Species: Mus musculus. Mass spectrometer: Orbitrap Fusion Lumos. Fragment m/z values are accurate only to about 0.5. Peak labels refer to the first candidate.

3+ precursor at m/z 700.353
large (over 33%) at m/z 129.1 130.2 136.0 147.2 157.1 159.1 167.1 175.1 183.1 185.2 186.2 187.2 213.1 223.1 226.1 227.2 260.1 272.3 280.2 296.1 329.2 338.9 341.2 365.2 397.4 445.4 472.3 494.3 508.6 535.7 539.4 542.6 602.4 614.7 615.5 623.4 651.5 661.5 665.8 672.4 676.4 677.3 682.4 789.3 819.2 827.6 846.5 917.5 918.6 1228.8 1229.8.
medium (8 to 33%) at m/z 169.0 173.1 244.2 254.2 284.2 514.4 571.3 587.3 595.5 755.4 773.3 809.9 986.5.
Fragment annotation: [(539.4, "y(5)"), (676.4, "y(6) +H"), (846.5, "y(8) +GL"), (917.5, "y(9) +A"), (1228.8, "y(12) +PDV"), (819.2, "y(16)++"), (159.1, "b(2) +GT"), (296.1, "b(3) +H"), (329.2, "b(6)++ +S[Phospho]PP"), (365.2, "b(4)-H3PO4"), (183.1, "b(4)-H3PO4++"), (918.6, "y(9) isotope"), (1229.8, "y(12) isotope")]
Peptide: GTHS[Phospho]PPLTPDVAGLHGPRPL
Match probability: 0.98
Not ruled out: nothing close
Monoisotopic mass: 2098.0361 Da
Share of listed intensity explained: 25%
Bond coverage: 9 of 19
Organism: Mus musculus
Neutral mass: 2098.037 Da